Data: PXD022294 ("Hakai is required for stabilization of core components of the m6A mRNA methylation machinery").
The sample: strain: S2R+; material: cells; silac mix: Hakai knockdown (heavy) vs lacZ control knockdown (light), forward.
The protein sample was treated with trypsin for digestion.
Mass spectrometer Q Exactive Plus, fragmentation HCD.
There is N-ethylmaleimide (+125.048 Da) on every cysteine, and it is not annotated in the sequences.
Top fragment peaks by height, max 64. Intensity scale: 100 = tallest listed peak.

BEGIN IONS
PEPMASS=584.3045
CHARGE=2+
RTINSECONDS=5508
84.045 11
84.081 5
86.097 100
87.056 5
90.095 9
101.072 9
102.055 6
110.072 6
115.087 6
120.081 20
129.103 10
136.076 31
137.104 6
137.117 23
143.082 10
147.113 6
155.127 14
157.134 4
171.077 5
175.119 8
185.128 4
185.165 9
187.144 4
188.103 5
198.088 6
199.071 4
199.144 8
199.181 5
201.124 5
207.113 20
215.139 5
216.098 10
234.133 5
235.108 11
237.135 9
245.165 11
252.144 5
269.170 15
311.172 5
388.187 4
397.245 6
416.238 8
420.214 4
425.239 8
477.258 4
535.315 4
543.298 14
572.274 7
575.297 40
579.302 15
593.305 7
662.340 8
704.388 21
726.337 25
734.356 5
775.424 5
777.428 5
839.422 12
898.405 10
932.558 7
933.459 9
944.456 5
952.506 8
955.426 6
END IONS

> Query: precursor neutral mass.
1166.594 Da, found by subtracting 1.00728 from the m/z and multiplying the difference by 2.

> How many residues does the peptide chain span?
9 residues in total.

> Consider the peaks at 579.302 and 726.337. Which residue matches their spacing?
A residue mass of 147.035, that of methionine (M) with oxidation, matches the observed gap of 147.035.

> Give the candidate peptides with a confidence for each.
QSLIM[Oxidation]YFNK[Label:13C(6)15N(2)]
Chance of being right: 0.99

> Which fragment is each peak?
y1 (155.127); y2 (269.170); y3 (416.238); y4 (579.302); y5 (726.337); y6 (839.422); y6^2+ (420.214); y7 (952.506); b2 (216.098); y1-H2O (137.117); y2-NH3 (252.144); y5-CH4SO (662.340); y6-CH4SO (775.424); b2-H2O (198.088); b2-NH3 (199.071); b3-H2O (311.172); b4-NH3 (425.239); b5-NH3 (572.274); b6-H2O (734.356); a1 (101.072); a2 (188.103); p-H2O^2+ (575.297); int(SL) (201.124); imm(Q-NH3) (84.045); imm(L/I) (86.097); imm(N) (87.056); imm(F) (120.081); imm(Y) (136.076)

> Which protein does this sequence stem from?
Lysosome-associated membrane glycoprotein 5 (Lamp1, Q8SZP0), residues 172 to 180; it is shared, with other genes numbering 1.

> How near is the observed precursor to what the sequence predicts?
The m/z calculates to 584.3015, so the error is +5.1 ppm.

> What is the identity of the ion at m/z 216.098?
m/z 216.098 = b2; the first 2 residues (QS), charge 1+.